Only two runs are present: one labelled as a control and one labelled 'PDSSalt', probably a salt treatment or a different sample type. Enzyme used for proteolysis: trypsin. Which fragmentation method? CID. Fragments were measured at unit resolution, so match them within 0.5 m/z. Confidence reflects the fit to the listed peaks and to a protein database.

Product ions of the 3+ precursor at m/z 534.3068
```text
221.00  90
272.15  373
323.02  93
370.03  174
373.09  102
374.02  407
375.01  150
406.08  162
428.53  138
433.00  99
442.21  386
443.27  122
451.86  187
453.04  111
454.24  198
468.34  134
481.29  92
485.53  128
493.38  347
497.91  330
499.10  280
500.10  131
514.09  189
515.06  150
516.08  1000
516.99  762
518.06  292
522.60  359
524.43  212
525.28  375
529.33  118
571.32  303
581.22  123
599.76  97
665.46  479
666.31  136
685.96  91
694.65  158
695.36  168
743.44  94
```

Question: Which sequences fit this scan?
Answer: VLAAVAAFLESSGLPR
Confidence: 0.99
Close rivals: none in contention

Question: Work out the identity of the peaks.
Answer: y2+ 272.15 | y4+ 442.21 | y5+ 529.33 | y14++ 695.36 | b5+ 454.24 | b6+ 525.28 | b8+ 743.44 | b10++ 493.38 | b14++ 665.46 | b12-H2O++ 571.32 | y4+ M+1 443.27

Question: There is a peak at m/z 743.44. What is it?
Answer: m/z 743.44 is b8+: the first 8 residues (VLAAVAAF), charge 1+.

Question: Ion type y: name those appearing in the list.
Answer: y2, y4, y5 and y14.

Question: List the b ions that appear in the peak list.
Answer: b5, b6, b8, b10 and b14.